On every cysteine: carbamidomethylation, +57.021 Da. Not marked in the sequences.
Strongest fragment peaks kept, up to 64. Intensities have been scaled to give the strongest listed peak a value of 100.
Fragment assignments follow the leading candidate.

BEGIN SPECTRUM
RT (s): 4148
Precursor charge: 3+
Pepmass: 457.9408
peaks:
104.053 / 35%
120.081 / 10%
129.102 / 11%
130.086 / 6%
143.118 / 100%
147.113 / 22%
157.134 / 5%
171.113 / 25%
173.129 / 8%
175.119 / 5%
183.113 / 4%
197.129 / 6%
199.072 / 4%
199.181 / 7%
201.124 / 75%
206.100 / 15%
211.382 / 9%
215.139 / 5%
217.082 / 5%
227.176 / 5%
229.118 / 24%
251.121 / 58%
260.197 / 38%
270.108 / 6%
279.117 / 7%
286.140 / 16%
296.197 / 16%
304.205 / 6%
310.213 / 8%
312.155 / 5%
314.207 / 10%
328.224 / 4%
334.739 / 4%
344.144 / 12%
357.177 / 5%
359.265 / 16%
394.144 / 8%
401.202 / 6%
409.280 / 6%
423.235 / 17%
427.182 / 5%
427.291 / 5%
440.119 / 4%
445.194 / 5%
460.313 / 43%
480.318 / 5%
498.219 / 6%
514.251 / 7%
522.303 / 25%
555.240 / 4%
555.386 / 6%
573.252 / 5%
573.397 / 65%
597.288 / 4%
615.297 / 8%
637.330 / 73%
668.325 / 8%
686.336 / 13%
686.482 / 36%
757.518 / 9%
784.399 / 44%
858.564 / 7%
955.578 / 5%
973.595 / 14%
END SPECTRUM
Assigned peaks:
a_2: 143.12
internal TV: 201.12
y_5: 573.40
y_4: 460.31
y_2: 260.20
y_6: 686.48
b_2: 171.11
internal LD: 229.12
y_1: 147.11
internal LTV-H2O: 296.20
b_3: 286.14
y_3: 359.27
y_9: 973.60
b_7: 686.34
internal DLD: 344.14
y_1-H2O: 129.10
internal LTV: 314.21
y_7: 757.52
b_6: 615.30
internal ILT-H2O: 310.21
b_7-H2O: 668.33
internal TV-CO: 173.13
internal IL-CO: 199.18
y_8: 858.56
b_5: 514.25
y_1-NH3: 130.09
y_5-H2O: 555.39
internal LT-H2O: 197.13
internal LDTA: 401.20
internal DT: 217.08
internal LT: 215.14
internal IL: 227.18
internal ILTV: 427.29
internal DLDT: 445.19
y_9-H2O: 955.58
b_6-H2O: 597.29
internal TV-H2O: 183.11
internal DT-H2O: 199.07
y_6-H2O^2+: 334.74
internal ILT: 328.22
ID: GLDLDTAILTVLK
Confidence in the match: very strong, 99%
Modified residues: none | Theoretical neutral mass: 1370.8021 Da | Precursor mass error: -1.1 ppm | Intensity explained: 65% | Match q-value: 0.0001 | Stretches of unproven order: G1-L2
Looks chimeric with: MFDVFTR, charge 2, m/z 458.22; its peaks: y_1 175.12, b_2 279.12, b_3 394.14, y_3 423.24, y_4 522.30, y_5 637.33, y_6 784.40

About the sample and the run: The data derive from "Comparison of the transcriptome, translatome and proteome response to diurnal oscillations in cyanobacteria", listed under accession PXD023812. Sample source (organism): Synechocystis sp. PCC 6803 substr. GT-I. Conditions of this sample: strain: PCC 6803 substrain GT-I; material: cells; medium: BG-11; setting: turbidostat photobioreactor, artificial day-night light regime, 7% CO2. The digesting enzyme was trypsin. For these measurements the instrument was Q Exactive HF and fragmentation was done by HCD.